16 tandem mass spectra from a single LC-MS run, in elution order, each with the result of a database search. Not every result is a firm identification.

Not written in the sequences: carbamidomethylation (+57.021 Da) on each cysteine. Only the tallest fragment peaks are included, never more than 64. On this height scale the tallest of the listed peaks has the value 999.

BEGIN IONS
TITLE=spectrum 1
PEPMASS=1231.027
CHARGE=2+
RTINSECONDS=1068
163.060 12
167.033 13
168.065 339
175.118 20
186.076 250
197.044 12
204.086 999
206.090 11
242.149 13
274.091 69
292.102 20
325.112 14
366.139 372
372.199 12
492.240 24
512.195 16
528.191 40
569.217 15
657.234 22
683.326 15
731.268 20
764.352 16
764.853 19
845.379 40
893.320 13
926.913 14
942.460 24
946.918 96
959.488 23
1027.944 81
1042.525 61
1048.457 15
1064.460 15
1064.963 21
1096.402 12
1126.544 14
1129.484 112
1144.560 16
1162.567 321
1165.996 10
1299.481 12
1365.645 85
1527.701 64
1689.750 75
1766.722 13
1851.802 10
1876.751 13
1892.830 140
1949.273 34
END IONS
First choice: LQLSNDNR carrying about 1502 Da of N-glycan of unsettled composition
How sure: high
Peaks accounted for: {"HexNAc-2H2O oxonium": 168.065, "y1": 175.118, "HexNAc-H2O oxonium": 186.076, "HexNAc oxonium": 204.086, "b2": 242.149, "HexHexNAc oxonium": 366.139, "Hex2HexNAc oxonium": 528.191, "Y2++": 683.326, "Y3++": 764.352, "Y3++ isotope": 764.853, "Y4++": 845.379, "Y0": 959.488, "Y1": 1162.567, "Y2": 1365.645, "Y3": 1527.701, "Y4": 1689.750, "Y5": 1851.802}

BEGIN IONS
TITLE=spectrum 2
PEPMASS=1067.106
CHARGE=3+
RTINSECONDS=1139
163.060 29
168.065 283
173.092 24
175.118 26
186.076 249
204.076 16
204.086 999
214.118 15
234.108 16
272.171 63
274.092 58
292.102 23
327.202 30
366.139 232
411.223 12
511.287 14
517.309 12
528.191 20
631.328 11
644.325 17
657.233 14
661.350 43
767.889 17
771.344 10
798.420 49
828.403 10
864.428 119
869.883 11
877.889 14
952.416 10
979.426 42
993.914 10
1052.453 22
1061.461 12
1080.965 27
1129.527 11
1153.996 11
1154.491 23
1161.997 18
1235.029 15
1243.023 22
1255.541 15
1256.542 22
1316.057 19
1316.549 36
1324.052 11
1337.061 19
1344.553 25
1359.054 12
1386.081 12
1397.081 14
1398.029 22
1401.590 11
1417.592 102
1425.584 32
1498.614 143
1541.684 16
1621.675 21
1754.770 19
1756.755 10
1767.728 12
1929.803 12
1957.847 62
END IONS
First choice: GYYNQSEDGSHTLQR plus an N-glycan near 1445 Da; its composition is open
How sure: high
Peaks accounted for: {"HexNAc-2H2O oxonium": 168.065, "y1": 175.118, "HexNAc-H2O oxonium": 186.076, "HexNAc oxonium": 204.086, "HexHexNAc oxonium": 366.139, "y4": 517.309, "Hex2HexNAc oxonium": 528.191, "y7": 798.420, "Y0++": 877.889, "Y1++": 979.426, "Y1+Fuc++": 1052.453, "Y2++": 1080.965, "y10": 1129.527, "Y2+Fuc++": 1153.996, "Y2+Fuc++ isotope": 1154.491, "Y3++": 1161.997, "Y4++": 1243.023, "Y5++": 1324.052, "Y0": 1754.770, "Y1": 1957.847}

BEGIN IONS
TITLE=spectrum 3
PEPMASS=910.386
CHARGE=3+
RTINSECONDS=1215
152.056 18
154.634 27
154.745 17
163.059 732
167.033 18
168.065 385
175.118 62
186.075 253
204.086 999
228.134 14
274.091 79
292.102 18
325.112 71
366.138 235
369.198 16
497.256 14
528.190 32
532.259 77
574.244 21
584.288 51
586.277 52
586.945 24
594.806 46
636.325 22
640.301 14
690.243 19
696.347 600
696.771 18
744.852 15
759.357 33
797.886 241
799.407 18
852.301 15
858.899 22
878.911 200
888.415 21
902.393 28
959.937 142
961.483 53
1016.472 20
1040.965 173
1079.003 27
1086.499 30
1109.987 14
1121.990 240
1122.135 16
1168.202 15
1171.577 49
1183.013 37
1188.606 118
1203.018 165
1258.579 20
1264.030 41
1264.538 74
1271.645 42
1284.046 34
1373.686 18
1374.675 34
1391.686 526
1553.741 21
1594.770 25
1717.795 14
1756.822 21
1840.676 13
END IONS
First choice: LNYTLSQGHR plus an N-glycan near 1541 Da; its composition is open
How sure: high
Peaks accounted for: {"HexNAc-2H2O oxonium": 168.065, "y1": 175.118, "HexNAc-H2O oxonium": 186.075, "HexNAc oxonium": 204.086, "b2": 228.134, "HexHexNAc oxonium": 366.138, "y3": 369.198, "y4": 497.256, "Hex2HexNAc oxonium": 528.190, "Y2+++": 532.259, "y5": 584.288, "Y3+++": 586.277, "Y0++": 594.806, "Y4+++": 640.301, "Y1++": 696.347, "Y2++": 797.886, "Y3++": 878.911, "Y4++": 959.937, "y8": 961.483, "Y5++": 1040.965, "Y0": 1188.606, "Y1": 1391.686, "Y2": 1594.770, "Y3": 1756.822}

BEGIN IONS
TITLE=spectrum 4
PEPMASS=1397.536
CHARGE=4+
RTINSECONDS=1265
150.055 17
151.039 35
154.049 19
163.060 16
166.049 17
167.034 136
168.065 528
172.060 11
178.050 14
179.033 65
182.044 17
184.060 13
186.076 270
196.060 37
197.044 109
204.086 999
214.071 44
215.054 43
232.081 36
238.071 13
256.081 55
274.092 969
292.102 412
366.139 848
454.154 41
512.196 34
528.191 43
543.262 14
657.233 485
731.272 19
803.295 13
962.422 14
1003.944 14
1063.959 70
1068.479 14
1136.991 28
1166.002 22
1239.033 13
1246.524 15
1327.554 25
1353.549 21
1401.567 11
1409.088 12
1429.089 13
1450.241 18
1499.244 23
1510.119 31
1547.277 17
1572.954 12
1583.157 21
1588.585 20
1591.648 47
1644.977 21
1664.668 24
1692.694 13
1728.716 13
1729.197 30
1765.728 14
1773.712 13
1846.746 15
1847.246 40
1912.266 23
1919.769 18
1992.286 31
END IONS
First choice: no reliable match

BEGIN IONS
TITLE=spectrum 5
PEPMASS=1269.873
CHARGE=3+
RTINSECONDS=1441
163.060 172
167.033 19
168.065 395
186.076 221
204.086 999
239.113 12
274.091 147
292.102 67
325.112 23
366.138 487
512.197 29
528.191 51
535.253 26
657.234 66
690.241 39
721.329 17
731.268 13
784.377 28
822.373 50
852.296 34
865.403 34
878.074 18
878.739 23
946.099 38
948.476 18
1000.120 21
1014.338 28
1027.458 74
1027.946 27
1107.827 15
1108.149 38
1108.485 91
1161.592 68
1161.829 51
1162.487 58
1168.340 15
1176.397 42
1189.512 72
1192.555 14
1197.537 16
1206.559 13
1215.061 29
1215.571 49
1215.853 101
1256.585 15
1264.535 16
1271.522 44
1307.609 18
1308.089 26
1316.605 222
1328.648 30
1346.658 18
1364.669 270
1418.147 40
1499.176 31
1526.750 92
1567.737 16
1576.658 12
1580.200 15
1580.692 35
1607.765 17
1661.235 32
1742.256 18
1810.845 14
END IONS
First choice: none found

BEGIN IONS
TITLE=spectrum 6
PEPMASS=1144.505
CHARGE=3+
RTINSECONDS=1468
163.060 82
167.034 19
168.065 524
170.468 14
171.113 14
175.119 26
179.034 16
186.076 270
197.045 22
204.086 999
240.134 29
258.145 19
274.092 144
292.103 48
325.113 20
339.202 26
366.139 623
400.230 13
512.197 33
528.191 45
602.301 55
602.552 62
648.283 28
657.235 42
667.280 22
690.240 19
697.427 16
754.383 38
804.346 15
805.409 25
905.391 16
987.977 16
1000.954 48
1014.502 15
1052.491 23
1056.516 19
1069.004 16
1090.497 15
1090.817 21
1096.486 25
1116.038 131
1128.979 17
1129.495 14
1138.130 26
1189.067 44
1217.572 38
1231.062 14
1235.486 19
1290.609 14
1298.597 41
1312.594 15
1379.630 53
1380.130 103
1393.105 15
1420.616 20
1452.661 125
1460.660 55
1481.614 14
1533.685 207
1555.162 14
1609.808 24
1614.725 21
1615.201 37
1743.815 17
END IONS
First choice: VASVININPNTTHSTGSCR, glycosylated (about 1404 Da of glycan, composition uncertain)
How sure: high
Peaks accounted for: {"HexNAc-2H2O oxonium": 168.065, "b2": 171.113, "y1": 175.119, "HexNAc-H2O oxonium": 186.076, "HexNAc oxonium": 204.086, "b3-H2O": 240.134, "b3": 258.145, "b4-H2O": 339.202, "HexHexNAc oxonium": 366.139, "HexHexNAcFuc oxonium": 512.197, "Hex2HexNAc oxonium": 528.191, "y6": 667.280, "b7": 697.427, "y7": 804.346, "y8": 905.391, "Y0++": 1014.502, "Y1++": 1116.038, "Y1+Fuc++": 1189.067, "Y2++": 1217.572, "Y2+Fuc++": 1290.609, "Y3++": 1298.597, "Y4++": 1379.630, "Y4++ isotope": 1380.130, "Y5++": 1460.660}

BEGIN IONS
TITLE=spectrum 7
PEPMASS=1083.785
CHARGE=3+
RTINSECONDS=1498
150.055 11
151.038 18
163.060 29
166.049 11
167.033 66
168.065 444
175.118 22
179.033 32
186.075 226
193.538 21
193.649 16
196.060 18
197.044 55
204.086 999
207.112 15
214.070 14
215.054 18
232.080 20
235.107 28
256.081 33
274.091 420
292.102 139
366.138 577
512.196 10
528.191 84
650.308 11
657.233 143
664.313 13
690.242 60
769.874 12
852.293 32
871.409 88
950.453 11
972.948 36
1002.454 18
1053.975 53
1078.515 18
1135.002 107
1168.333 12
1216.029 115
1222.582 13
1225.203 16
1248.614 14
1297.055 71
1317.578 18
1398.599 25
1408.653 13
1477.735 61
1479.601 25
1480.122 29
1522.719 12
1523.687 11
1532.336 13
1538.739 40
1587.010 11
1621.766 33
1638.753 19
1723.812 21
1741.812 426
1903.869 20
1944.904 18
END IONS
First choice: AYVCGIQNSVSANR carrying about 1711 Da of N-glycan of unsettled composition
How sure: high
Peaks accounted for: {"HexNAc-2H2O oxonium": 168.065, "y1": 175.118, "HexNAc-H2O oxonium": 186.075, "HexNAc oxonium": 204.086, "a2": 207.112, "b2": 235.107, "NeuAc-H2O oxonium": 274.091, "NeuAc oxonium": 292.102, "HexHexNAc oxonium": 366.138, "Hex2HexNAc oxonium": 528.191, "HexHexNAcNeuAc oxonium": 657.233, "b6": 664.313, "Y0++": 769.874, "Y1++": 871.409, "Y2++": 972.948, "Y3++": 1053.975, "Y4++": 1135.002, "Y5++": 1216.029, "Y0": 1538.739, "Y1": 1741.812, "Y2": 1944.904}

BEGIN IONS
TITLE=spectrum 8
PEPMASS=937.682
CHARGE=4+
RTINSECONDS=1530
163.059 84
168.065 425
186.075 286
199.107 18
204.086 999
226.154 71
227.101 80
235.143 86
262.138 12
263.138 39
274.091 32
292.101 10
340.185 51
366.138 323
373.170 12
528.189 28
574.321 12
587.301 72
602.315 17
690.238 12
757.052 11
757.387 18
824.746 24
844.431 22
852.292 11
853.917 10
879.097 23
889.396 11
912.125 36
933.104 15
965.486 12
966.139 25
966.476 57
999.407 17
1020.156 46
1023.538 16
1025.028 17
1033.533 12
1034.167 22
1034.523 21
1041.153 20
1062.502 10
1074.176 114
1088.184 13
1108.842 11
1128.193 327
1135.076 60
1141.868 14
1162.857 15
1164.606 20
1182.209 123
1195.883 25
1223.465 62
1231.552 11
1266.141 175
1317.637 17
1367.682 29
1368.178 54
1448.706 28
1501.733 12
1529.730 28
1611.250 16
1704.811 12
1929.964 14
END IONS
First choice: VYPELPKPSISSNNSKPVEDK with an N-glycan of about 1419 Da, composition not settled
How sure: high
Peaks accounted for: {"HexNAc-2H2O oxonium": 168.065, "HexNAc-H2O oxonium": 186.075, "internal-PE-CO": 199.107, "HexNAc oxonium": 204.086, "internal-PK": 226.154, "internal-PE": 227.101, "a2": 235.143, "y2": 262.138, "b2": 263.138, "internal-PEL": 340.185, "HexHexNAc oxonium": 366.138, "y3-H2O": 373.170, "Hex2HexNAc oxonium": 528.189, "a5": 574.321, "y5": 587.301, "b5": 602.315, "Y1+++": 844.431, "Y2+++": 912.125, "Y3+++": 966.139, "Y3+++ isotope": 966.476, "Y4+++": 1020.156, "b19-H2O++": 1025.028, "y19++": 1033.533, "Y5+++": 1074.176, "Y0++": 1164.606, "Y1++": 1266.141, "Y2++": 1367.682, "Y2++ isotope": 1368.178, "Y3++": 1448.706, "y14": 1501.733, "Y4++": 1529.730}

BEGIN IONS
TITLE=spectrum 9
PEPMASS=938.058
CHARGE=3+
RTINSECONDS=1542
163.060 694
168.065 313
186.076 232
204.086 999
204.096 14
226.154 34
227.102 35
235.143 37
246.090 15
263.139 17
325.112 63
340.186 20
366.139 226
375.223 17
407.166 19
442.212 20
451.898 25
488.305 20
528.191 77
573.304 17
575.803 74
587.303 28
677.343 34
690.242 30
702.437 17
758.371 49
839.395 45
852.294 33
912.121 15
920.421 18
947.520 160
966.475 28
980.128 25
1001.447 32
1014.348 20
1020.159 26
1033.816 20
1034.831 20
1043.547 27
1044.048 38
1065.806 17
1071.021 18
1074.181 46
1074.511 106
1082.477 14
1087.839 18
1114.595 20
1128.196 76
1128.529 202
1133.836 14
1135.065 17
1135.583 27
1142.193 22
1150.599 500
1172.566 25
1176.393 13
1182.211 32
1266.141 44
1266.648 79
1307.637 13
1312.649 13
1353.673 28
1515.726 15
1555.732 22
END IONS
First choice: N(HexNAc2Hex9)MTLLVEK
How sure: high
Peaks accounted for: {"HexNAc-2H2O oxonium": 168.065, "HexNAc-H2O oxonium": 186.076, "HexNAc oxonium": 204.086, "b2": 246.090, "HexHexNAc oxonium": 366.139, "y3": 375.223, "b4-H2O": 442.212, "Y2+++": 451.898, "y4": 488.305, "Hex2HexNAc oxonium": 528.191, "b5": 573.304, "Y1++": 575.803, "Y2++": 677.343, "y6": 702.437, "Y3++": 758.371, "Y4++": 839.395, "Y5++": 920.421, "Y0": 947.520, "Y1": 1150.599, "Y2": 1353.673, "Y3": 1515.726}

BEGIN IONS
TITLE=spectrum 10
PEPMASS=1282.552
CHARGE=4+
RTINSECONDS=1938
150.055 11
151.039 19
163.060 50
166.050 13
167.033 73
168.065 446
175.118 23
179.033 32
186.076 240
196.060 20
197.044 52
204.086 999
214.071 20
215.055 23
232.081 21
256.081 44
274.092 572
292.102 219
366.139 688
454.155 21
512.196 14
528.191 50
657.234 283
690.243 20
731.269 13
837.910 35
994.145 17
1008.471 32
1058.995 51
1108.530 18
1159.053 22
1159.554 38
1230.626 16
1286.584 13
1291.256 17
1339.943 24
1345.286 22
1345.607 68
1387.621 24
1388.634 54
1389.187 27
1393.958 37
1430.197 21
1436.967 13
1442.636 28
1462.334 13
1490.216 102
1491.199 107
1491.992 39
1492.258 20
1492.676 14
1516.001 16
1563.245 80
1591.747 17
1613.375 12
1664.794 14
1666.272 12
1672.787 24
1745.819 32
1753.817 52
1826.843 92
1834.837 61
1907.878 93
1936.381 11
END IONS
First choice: FVNVTVTPEDQCRPNNVCTGVLTR with an N-glycan of composition HexNAc4Hex5Fuc1NeuAc2 (+2350.830 Da) (unlocalised)
How sure: high
Peaks accounted for: {"HexNAc-2H2O oxonium": 168.065, "y1": 175.118, "HexNAc-H2O oxonium": 186.076, "HexNAc oxonium": 204.086, "NeuAc-H2O oxonium": 274.092, "NeuAc oxonium": 292.102, "HexHexNAc oxonium": 366.139, "HexHexNAcFuc oxonium": 512.196, "Hex2HexNAc oxonium": 528.191, "HexHexNAcNeuAc oxonium": 657.234, "y14++": 837.910, "y17++": 1008.471, "y18++": 1058.995, "y19++": 1108.530, "y20++": 1159.053, "y20++ isotope": 1159.554, "y11": 1230.626, "Y1++": 1490.216, "Y1+Fuc++": 1563.245, "Y2++": 1591.747, "Y2+Fuc++": 1664.794, "Y3++": 1672.787, "Y4++": 1753.817, "Y5++": 1834.837}

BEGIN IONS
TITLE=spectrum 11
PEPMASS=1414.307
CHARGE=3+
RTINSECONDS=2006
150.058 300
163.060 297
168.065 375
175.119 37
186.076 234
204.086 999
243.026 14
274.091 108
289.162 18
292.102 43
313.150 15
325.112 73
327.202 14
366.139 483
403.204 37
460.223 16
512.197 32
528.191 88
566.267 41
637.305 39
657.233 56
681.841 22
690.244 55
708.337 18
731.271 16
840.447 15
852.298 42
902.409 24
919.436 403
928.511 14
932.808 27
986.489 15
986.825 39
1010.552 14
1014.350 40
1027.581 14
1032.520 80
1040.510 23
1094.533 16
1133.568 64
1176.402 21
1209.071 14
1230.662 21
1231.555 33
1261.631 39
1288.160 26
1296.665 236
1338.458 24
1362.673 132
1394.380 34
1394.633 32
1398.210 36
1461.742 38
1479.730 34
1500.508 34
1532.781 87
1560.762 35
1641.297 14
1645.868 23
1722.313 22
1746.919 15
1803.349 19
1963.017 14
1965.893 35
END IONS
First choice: VNLTTNTIAVTQTLPNAAYNNR plus an N-glycan near 1851 Da; its composition is open, taking the precursor as the M+1 isotope peak
How sure: high
Peaks accounted for: {"HexNAc-2H2O oxonium": 168.065, "y1": 175.119, "HexNAc-H2O oxonium": 186.076, "HexNAc oxonium": 204.086, "y2": 289.162, "b3": 327.202, "HexHexNAc oxonium": 366.139, "y3": 403.204, "y8++": 460.223, "HexHexNAcFuc oxonium": 512.197, "Hex2HexNAc oxonium": 528.191, "y4": 566.267, "y5": 637.305, "y12++": 681.841, "y6": 708.337, "b8-NH3": 840.447, "y8-NH3": 902.409, "y8": 919.436, "b9": 928.511, "Y3+++": 986.489, "Y3+++ isotope": 986.825, "b10-NH3": 1010.552, "b10": 1027.581, "y9": 1032.520, "Y4+++": 1040.510, "Y5+++": 1094.533, "y10": 1133.568, "y11": 1261.631, "Y1++": 1296.665, "y12": 1362.673, "Y2++": 1398.210, "y13": 1461.742, "y14": 1532.781, "Y5++": 1641.297, "y15": 1645.868, "y16": 1746.919}

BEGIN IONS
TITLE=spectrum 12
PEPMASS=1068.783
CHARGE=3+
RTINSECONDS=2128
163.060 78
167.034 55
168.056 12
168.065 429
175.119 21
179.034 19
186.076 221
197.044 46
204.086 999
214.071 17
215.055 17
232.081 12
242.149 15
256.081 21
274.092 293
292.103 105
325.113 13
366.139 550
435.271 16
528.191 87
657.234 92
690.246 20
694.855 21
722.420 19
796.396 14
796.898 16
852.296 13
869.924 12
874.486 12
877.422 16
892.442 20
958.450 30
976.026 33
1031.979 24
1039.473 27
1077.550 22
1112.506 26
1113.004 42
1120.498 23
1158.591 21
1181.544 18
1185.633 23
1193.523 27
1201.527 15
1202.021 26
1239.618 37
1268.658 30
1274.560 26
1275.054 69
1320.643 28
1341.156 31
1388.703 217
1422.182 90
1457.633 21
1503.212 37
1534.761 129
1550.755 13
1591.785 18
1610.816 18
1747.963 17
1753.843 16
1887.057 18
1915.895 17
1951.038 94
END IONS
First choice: SYN(HexNAc3Hex6Fuc1NeuAc1)VTSVLFR
How sure: high
Peaks accounted for: {"HexNAc-2H2O oxonium": 168.065, "y1": 175.119, "HexNAc-H2O oxonium": 186.076, "HexNAc oxonium": 204.086, "NeuAc-H2O oxonium": 274.092, "NeuAc oxonium": 292.103, "HexHexNAc oxonium": 366.139, "y3": 435.271, "Hex2HexNAc oxonium": 528.191, "HexHexNAcNeuAc oxonium": 657.234, "Y1++": 694.855, "y6": 722.420, "Y2++": 796.396, "Y2++ isotope": 796.898, "Y3++": 877.422, "Y4++": 958.450, "Y5++": 1039.473, "Y0": 1185.633, "Y1": 1388.703, "Y1+Fuc": 1534.761, "Y2": 1591.785, "Y3": 1753.843, "Y4": 1915.895}

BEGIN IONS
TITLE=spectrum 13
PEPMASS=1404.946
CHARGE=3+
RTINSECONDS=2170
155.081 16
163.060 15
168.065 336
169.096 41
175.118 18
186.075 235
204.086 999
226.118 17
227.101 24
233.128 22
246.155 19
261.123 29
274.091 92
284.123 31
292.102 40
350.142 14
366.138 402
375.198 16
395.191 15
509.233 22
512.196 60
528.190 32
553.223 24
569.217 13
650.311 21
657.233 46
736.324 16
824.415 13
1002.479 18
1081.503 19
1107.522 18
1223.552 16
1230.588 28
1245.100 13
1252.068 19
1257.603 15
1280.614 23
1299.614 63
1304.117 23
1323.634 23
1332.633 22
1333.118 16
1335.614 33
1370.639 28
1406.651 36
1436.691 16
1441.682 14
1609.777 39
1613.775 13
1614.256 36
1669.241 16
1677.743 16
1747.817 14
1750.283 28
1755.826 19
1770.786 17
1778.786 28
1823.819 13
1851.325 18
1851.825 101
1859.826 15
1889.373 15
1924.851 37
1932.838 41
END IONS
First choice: none found

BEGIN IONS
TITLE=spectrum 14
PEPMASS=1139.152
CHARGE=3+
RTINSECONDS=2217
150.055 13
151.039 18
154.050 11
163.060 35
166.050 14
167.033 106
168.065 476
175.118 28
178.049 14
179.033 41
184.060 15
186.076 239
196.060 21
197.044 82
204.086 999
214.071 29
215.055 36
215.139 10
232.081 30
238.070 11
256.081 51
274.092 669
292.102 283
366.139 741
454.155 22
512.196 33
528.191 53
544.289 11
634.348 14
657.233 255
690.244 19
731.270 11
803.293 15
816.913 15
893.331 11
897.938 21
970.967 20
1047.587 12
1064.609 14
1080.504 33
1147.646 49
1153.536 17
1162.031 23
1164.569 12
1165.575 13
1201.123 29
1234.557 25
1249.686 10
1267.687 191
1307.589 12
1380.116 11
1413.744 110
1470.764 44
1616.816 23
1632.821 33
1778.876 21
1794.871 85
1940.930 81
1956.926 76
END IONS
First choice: TLTLFN(HexNAc4Hex5Fuc1NeuAc2)VTR
How sure: high
Peaks accounted for: {"HexNAc-2H2O oxonium": 168.065, "y1": 175.118, "HexNAc-H2O oxonium": 186.076, "HexNAc oxonium": 204.086, "b2": 215.139, "NeuAc-H2O oxonium": 274.092, "NeuAc oxonium": 292.102, "HexHexNAc oxonium": 366.139, "HexHexNAcFuc oxonium": 512.196, "Hex2HexNAc oxonium": 528.191, "Y1++": 634.348, "HexHexNAcNeuAc oxonium": 657.233, "Y3++": 816.913, "Y4++": 897.938, "Y0": 1064.609, "Y1": 1267.687, "Y1+Fuc": 1413.744, "Y2": 1470.764, "Y2+Fuc": 1616.816, "Y3": 1632.821, "Y4": 1794.871, "Y5": 1956.926}

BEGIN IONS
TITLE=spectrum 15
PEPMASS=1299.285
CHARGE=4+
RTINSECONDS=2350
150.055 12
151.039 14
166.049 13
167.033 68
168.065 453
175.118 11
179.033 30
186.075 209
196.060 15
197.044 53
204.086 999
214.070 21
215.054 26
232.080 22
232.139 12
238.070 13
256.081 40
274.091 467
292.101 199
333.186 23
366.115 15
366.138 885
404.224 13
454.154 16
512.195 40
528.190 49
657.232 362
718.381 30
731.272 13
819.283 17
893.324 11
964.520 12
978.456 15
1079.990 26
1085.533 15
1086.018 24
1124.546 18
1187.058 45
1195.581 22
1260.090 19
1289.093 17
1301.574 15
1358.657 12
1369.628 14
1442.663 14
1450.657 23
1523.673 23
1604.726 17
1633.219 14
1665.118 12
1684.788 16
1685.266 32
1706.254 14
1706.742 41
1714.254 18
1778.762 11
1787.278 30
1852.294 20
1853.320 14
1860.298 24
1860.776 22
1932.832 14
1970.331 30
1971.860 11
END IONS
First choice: ITPNNNGTYACFVSNLATGR, glycosylated (about 3024 Da of glycan, composition uncertain)
How sure: high
Peaks accounted for: {"HexNAc-2H2O oxonium": 168.065, "y1": 175.118, "HexNAc-H2O oxonium": 186.075, "HexNAc oxonium": 204.086, "y2": 232.139, "NeuAc-H2O oxonium": 274.091, "NeuAc oxonium": 292.101, "y3": 333.186, "HexHexNAc oxonium": 366.138, "y4": 404.224, "HexHexNAcFuc oxonium": 512.195, "Hex2HexNAc oxonium": 528.190, "HexHexNAcNeuAc oxonium": 657.232, "y7": 718.381, "y9": 964.520, "y18++": 978.456, "y10": 1124.546, "Y1++": 1187.058, "y11": 1195.581, "Y1+Fuc++": 1260.090, "y12": 1358.657, "Y3++": 1369.628, "y13-NH3": 1442.663, "Y4++": 1450.657}

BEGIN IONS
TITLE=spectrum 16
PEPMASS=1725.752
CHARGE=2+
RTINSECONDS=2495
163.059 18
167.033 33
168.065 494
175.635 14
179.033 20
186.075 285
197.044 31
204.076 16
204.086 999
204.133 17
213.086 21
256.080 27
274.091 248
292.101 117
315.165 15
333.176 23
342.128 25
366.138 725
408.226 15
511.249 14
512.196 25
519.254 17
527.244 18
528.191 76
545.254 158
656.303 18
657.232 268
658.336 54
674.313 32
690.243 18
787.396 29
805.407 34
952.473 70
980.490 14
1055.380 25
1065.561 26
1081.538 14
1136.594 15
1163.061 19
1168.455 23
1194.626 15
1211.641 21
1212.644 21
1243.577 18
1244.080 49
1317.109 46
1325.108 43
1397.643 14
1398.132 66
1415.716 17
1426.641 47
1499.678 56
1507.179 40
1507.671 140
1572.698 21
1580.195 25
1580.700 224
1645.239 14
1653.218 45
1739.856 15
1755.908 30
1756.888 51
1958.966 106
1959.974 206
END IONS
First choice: YLGN(HexNAc3Hex4Fuc1NeuAc1)ATAIFFLPDEGK
How sure: high
Peaks accounted for: {"HexNAc-2H2O oxonium": 168.065, "HexNAc-H2O oxonium": 186.075, "HexNAc oxonium": 204.086, "y2": 204.133, "internal-PD": 213.086, "NeuAc-H2O oxonium": 274.091, "NeuAc oxonium": 292.101, "y3-H2O": 315.165, "y3": 333.176, "internal-PDE": 342.128, "HexHexNAc oxonium": 366.138, "internal-IFF": 408.226, "HexHexNAcFuc oxonium": 512.196, "b5": 519.254, "y5-H2O": 527.244, "Hex2HexNAc oxonium": 528.191, "y5": 545.254, "HexHexNAcNeuAc oxonium": 657.232, "y6": 658.336, "b7-NH3": 674.313, "b8-NH3": 787.396, "y7": 805.407, "y8": 952.473, "y9": 1065.561, "b10-NH3": 1081.538, "y10": 1136.594, "b11": 1211.641, "b11 isotope": 1212.644, "Y4++": 1243.577, "Y4++ isotope": 1244.080, "Y1": 1958.966, "Y1 isotope": 1959.974}

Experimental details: Peptides were produced with trypsin as the protease. MS2 fragmentation method: HCD.